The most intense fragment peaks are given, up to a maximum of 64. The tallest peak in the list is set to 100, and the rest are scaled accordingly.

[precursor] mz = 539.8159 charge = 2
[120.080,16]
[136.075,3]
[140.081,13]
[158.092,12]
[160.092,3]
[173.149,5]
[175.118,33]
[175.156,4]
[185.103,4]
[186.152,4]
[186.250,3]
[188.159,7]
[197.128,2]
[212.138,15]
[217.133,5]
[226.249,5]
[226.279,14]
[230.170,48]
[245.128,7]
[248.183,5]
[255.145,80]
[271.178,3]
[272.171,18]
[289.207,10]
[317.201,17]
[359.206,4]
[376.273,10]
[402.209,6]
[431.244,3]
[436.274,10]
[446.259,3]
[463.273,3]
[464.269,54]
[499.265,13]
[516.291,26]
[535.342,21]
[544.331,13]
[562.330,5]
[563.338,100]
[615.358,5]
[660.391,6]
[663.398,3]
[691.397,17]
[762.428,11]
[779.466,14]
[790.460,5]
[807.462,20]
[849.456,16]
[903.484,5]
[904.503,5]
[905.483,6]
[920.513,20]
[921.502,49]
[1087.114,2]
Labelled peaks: y1 (175.118) | y2 (272.171) | y4 (516.291) | y5 (615.358) | y6 (762.428) | b1 (317.201) | b2 (464.269) | b3 (563.338) | b4 (660.391) | b5 (807.462) | b6 (904.503) | y1-NH3 (158.092) | y2-NH3 (255.145) | y3-NH3 (402.209) | y4-NH3 (499.265) | b2-H2O (446.259) | a1 (289.207) | a2 (436.274) | a3 (535.342) | a5 (779.466) | int(VP) (197.128) | int(PF-CO) (217.133) | int(PF) (245.128) | imm. F (120.080) | intact tag (230.170)
Match: (tmt)-SFVPFPR (0.99)
Calculated mass: 1077.6174 Da; Error: -0.1 ppm; Backbone bonds with an ion: 6 of 6; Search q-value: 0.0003; From protein: Decreased expression in renal and prostate cancer protein (DERPC, P0CG12); Organism: Homo sapiens; Precursor neutral mass: 1077.617 Da; Order taken from the database: none

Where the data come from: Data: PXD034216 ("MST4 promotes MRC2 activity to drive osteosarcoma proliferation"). The analysed material came from Homo sapiens. Sample details: strain: SaOS-2; material: osteosarcoma cells; tmt mix: MST4 overexpression and empty vector control, three replicates each. The peptides result from digestion with trypsin. Peptides were fragmented with HCD and the spectra were recorded on Orbitrap Fusion.